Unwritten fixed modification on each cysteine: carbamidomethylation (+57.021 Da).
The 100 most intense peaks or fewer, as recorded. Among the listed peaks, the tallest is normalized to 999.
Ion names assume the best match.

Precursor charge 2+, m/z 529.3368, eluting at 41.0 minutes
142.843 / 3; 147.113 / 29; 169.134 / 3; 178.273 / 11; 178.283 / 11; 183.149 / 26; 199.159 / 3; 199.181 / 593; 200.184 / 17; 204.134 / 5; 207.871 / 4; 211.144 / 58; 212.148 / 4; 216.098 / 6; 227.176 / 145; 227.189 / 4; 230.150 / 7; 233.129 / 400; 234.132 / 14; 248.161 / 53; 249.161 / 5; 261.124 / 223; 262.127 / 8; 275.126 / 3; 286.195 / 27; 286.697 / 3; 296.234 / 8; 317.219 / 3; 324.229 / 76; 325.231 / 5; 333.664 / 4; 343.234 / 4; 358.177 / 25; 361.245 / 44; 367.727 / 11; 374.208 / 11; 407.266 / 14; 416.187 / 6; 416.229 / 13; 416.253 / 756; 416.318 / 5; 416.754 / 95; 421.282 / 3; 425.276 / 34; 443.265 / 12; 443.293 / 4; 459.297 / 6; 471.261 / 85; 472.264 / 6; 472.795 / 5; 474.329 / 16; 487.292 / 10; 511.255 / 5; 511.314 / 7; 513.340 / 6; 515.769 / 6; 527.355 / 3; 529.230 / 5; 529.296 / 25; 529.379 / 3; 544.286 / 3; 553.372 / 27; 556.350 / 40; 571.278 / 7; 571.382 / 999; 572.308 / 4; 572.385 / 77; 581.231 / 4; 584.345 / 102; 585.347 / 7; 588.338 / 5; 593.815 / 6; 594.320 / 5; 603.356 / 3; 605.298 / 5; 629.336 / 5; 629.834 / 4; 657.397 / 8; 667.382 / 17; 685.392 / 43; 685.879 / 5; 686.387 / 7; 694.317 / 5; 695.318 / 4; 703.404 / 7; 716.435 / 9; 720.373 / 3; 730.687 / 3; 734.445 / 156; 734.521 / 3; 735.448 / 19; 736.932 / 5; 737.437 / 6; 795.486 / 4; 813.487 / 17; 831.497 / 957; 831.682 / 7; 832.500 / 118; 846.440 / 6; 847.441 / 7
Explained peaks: 147.113 (y1 +K), 248.161 (y2 +T), 361.245 (y3 +I), 474.329 (y4 +L), 571.382 (y5 +P), 286.195 (y5++), 734.445 (y6 +Y), 367.727 (y6++), 831.497 (y7 +P), 416.253 (y7++), 472.795 (y8++ +I), 227.176 (b2 +LI), 324.229 (b3 +P), 487.292 (b4 +Y), 584.345 (b5 +P), 230.150 (y2-H2O), 343.234 (y3-H2O), 553.372 (y5-H2O), 716.435 (y6-H2O), 813.487 (y7-H2O), 199.181 (a2), 296.234 (a3), 459.297 (a4), 556.350 (a5), 183.149 (int IP-CO), 211.144 (int IP), 233.129 (int PY-CO), 261.124 (int PY), 358.177 (int PYP), 374.208 (int IPY), 425.276 (int PLIT), 471.261 (int IPYP), 685.392 (int PYPLIT), 200.184 (a2 13C), 212.148 (int IP 13C), 234.132 (int PY-CO 13C), 249.161 (y2 13C), 262.127 (int PY 13C), 286.697 (y5++ 13C), 325.231 (b3 13C), 416.754 (y7++ 13C), 472.264 (int IPYP 13C), 572.385 (y5 13C), 585.347 (b5 13C), 735.448 (y6 13C), 832.500 (y7 13C)
ID: LIPYPLITK, probability 99%
Modified residues: none; Calculated mass: 1056.6583 Da; Backbone bonds with an ion: 8 of 8; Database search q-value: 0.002; Precursor neutral mass: 1056.659 Da

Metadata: Species listed for the study: Homo sapiens and Mus musculus. The proteins had been digested by trypsin. Note that the data were acquired on Orbitrap Fusion Lumos with HCD fragmentation.